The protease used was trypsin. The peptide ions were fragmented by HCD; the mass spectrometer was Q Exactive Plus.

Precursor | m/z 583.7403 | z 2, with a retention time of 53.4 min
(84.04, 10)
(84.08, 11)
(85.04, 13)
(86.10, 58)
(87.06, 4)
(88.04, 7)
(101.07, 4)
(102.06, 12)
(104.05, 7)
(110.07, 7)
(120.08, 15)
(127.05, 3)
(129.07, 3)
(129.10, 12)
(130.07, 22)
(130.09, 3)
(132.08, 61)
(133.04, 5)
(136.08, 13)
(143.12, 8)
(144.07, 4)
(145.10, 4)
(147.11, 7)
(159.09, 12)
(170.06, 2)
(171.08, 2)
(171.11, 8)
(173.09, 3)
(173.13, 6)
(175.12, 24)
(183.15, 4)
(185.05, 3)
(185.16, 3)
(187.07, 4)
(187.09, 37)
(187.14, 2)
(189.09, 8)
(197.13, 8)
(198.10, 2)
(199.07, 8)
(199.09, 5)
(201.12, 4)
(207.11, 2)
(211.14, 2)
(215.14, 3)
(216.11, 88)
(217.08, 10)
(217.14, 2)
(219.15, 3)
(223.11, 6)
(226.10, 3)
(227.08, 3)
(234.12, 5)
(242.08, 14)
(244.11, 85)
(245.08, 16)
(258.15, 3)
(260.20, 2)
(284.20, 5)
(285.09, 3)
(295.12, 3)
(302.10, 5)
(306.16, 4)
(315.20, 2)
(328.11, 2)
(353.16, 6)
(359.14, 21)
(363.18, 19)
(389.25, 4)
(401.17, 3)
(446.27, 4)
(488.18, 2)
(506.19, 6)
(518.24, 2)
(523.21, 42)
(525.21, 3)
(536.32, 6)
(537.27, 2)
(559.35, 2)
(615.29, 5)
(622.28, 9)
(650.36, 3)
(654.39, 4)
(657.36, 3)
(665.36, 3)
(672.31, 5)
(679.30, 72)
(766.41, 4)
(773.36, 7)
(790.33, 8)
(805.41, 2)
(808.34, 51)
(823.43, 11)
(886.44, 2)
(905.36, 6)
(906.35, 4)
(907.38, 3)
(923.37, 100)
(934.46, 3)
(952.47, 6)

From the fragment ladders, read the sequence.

For precursor m/z 583.7403 and charge 2+: neutral mass 1165.466 Da.

We read the y series from the C-terminus, starting from water plus a proton (19.018):
y1 175.12: +156.10 = R
y2 306.16: +131.04 = M
y3 363.18: +57.02 = G
y4 523.21: +160.03 = C(+57.02)
y5 622.28: +99.07 = V
y6 679.30: +57.02 = G
y7 808.34: +129.04 = E
y8 923.37: +115.03 = D
Remaining mass between the last y ion and MH+: 243.10 = possibly D + K, or D + Q, or E + N, or G + W

b ladder as read from the N-terminus, with a proton (1.007) as the base:
b2 244.11: +243.10 = possibly D + K, or D + Q, or E + N, or G + W
b3 359.14: +115.03 = D
b4 488.18: +129.04 = E

These singly charged ions give only part of the sequence: {243.10}DEGVC[Carbamidomethyl]GMR.

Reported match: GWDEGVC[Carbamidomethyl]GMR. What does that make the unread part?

GW weighs 243.101, for the gap of 243.10.
Whole peptide: calculated 1165.464 Da, measured 1165.466.

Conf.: almost certain, 99%
Fragment matches: 175.12 is y1 +R | 306.16 is y2 +M | 363.18 is y3 +G | 523.21 is y4 +C[Carbamidomethyl] | 622.28 is y5 +V | 679.30 is y6 +G | 808.34 is y7 +E | 923.37 is y8 +D | 244.11 is b2 +GW | 359.14 is b3 +D | 488.18 is b4 +E | 506.19 is y4-NH3 | 790.33 is y7-H2O | 905.36 is y8-H2O | 906.35 is y8-NH3 | 226.10 is b2-H2O | 216.11 is a2 | 187.07 is int EG | 217.08 is int DE-CO | 245.08 is int DE | 302.10 is int DEG | 401.17 is int DEGV | 84.04 is immonium E-H2O | 88.04 is immonium D | 102.06 is immonium E | 104.05 is immonium M | 133.04 is immonium C(cam) | 159.09 is immonium W